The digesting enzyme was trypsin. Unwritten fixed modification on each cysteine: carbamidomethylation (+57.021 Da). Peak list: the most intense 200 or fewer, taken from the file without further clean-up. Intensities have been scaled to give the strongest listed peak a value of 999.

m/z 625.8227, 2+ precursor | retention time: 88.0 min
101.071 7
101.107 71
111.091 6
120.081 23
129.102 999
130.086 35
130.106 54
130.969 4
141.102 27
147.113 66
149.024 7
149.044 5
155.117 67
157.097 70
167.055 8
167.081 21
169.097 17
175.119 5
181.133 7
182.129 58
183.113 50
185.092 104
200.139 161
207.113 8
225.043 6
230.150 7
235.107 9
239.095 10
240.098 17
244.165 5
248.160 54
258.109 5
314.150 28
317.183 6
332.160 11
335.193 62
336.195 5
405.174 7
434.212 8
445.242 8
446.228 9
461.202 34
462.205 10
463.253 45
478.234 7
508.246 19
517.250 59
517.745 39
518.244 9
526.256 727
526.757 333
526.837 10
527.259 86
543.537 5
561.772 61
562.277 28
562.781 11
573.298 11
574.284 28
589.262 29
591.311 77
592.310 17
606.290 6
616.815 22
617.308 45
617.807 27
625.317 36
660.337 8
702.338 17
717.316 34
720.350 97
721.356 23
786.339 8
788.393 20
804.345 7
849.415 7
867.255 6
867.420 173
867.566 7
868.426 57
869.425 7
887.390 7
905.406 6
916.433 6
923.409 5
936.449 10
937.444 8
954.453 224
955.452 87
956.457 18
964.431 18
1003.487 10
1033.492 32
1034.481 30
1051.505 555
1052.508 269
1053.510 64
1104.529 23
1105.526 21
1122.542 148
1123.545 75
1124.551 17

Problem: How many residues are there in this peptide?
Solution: Length: 11 residues.

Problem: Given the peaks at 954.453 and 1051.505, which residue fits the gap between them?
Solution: With a residue mass of 97.053, proline (P) matches the gap of 97.052.

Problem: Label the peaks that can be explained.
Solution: 129.102 = y1-H2O, 526.256 = y9^2, 1051.505 = y9, 526.757 = y9^2 isotope, 1052.508 = y9 isotope, 954.453 = y8, 867.420 = y7, 200.139 = b2, 1122.542 = y10, 185.092 = internal-PS, 720.350 = y6, 955.452 = y8 isotope, 527.259 = y9^2 2nd isotope, 591.311 = y5, 1123.545 = y10 isotope, 101.107 = a1, 157.097 = internal-PS-CO, 147.113 = y1, 1053.510 = y9 2nd isotope, 335.193 = y3, 561.772 = y10^2, 517.250 = y9-H2O^2, 182.129 = b2-H2O, 868.426 = y7 isotope, 130.106 = y1-H2O isotope, 248.160 = y2, 183.113 = b2-NH3, 463.253 = y4, 617.308 = precursor-NH3^2, 517.745 = y9-NH3^2, 130.086 = y1-NH3, 717.316 = internal-PSFEQQ, 461.202 = internal-PSFE, 1033.492 = y9-H2O, 1034.481 = y9-NH3, 589.262 = internal-PSFEQ, 574.284 = y5-NH3, 562.277 = y10^2 isotope, 314.150 = internal-PSF-H2O, 617.807 = precursor-NH3^2 isotope, 141.102 = internal-AP-CO, 721.356 = y6 isotope, 120.081 = imm F, 1104.529 = b10, 616.815 = precursor-H2O^2, 167.081 = internal-PS-H2O, 1105.526 = b10 isotope, 788.393 = b7, 956.457 = y8 2nd isotope, 1124.551 = y10 2nd isotope, 169.097 = internal-AP, 702.338 = y6-H2O, 592.310 = y5 isotope, 240.098 = internal-EQ-H2O, 573.298 = y5-H2O, 332.160 = internal-PSF, 562.781 = y10^2 2nd isotope, 936.449 = y8-H2O, 1003.487 = b9, 462.205 = internal-PSFE isotope, 518.244 = y9-NH3^2 isotope, 446.228 = y4-NH3, 235.107 = internal-SF, 445.242 = y4-H2O, 207.113 = internal-SF-CO, 937.444 = y8-H2O isotope, 434.212 = y7^2, 660.337 = b6, 849.415 = y7-H2O, 869.425 = y7 2nd isotope, 405.174 = internal-FEQ, 230.150 = y2-H2O, 101.071 = imm Q, 317.183 = y3-H2O, 258.109 = internal-EQ, 336.195 = y3 isotope

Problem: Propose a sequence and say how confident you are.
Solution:
1. KAPSFEQQSTK (99%)